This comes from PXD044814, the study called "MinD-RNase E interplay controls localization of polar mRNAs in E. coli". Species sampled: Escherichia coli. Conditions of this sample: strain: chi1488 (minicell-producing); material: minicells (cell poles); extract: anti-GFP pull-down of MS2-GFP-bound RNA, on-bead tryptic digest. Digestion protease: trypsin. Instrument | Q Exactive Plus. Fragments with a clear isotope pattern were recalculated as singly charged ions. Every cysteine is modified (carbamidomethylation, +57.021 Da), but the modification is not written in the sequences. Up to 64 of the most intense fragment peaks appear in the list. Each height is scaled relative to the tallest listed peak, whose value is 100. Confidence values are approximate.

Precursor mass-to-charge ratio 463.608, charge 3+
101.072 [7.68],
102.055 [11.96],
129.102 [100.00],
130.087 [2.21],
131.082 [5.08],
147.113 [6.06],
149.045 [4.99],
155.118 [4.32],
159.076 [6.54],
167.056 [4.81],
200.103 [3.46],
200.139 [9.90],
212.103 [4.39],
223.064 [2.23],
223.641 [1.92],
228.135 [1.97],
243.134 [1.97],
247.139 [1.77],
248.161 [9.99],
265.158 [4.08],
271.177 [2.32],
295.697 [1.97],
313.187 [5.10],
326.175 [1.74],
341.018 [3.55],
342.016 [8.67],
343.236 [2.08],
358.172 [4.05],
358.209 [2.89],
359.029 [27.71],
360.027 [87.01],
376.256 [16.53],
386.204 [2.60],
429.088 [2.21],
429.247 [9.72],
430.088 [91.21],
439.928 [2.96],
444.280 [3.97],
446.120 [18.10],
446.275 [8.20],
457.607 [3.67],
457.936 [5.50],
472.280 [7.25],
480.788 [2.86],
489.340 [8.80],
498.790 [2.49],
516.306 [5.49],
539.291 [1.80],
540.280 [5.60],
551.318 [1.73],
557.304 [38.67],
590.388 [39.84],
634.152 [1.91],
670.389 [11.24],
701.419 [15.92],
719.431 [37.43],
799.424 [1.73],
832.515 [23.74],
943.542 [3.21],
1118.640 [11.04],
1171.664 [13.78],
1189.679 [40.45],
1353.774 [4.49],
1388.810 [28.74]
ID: AKASAQLETIKTK 99%
Intensity explained: 64%
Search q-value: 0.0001
Organism: Escherichia coli
Labelled peaks:
101.072	immonium Q
102.055	immonium E
129.102	y1-H2O+
130.087	y1-NH3+
131.082	int AS-CO
147.113	y1+
159.076	int AS
200.103	int AQ
200.139	b2+
243.134	int LE
248.161	y2+
271.177	b3+
295.697	y5++
313.187	int AQL
343.236	int TIK
358.172	int ASAQ
358.209	b4+
376.256	y3+
429.247	b5+
439.928	y12+++
444.280	int TIKT
457.607	parent-H2O+++
457.936	parent-NH3+++
472.280	y8-NH3++
480.788	y8++
489.340	y4+
516.306	y9++
539.291	b6-H2O+
540.280	b6-NH3+
557.304	b6+
590.388	y5+
670.389	b7+
701.419	y6-H2O+
719.431	y6+
799.424	b8+
832.515	y7+
943.542	y8-NH3+
1118.640	y10+
1171.664	y11-H2O+
1189.679	y11+
1388.810	parent+